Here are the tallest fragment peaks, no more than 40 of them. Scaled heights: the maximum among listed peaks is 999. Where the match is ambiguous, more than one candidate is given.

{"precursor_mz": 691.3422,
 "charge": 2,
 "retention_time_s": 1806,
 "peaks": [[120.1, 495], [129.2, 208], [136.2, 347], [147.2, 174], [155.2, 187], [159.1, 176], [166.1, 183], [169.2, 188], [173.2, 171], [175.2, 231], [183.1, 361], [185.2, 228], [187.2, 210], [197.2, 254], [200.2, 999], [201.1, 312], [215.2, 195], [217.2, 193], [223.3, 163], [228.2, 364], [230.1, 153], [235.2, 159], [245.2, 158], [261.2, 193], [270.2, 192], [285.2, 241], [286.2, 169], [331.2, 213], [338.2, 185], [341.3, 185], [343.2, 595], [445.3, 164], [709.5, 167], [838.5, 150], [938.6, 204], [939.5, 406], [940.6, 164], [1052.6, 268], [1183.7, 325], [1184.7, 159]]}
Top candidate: AQMLTELQEYR (prob. 99%)
Modifications: none
Molecular formula: C59H96N16O20S
Calculated mass: 1380.6708 Da
Error: -0.7 ppm
Matched intensity: 25%
Backbone bonds with an ion: 5 of 10
Protein match: Mitochondrial import receptor subunit TOM70 (726081, A0A7M7FYV5)
Location: 446-456
Taxon: Apis mellifera
Precursor neutral mass: 1380.670 Da
Residues whose order the peaks leave open: A1-Q2, T5-E9
Identified fragments: y1+ (175.2), y2+ (338.2), y7+ (938.6), b2+ (200.2), b3+ (331.2), b2-NH3+ (183.1), imm. Y (136.2)

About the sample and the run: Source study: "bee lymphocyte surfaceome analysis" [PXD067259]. Material from Apis mellifera was analysed. Conditions of this sample: material: hemocytes; extract: cell-surface tryptic shaving peptides. The proteins were cleaved with trypsin. Fragmentation was carried out by HCD, with Orbitrap Exploris 240 as the instrument. The fragment scans are low resolution (about ±0.5 m/z).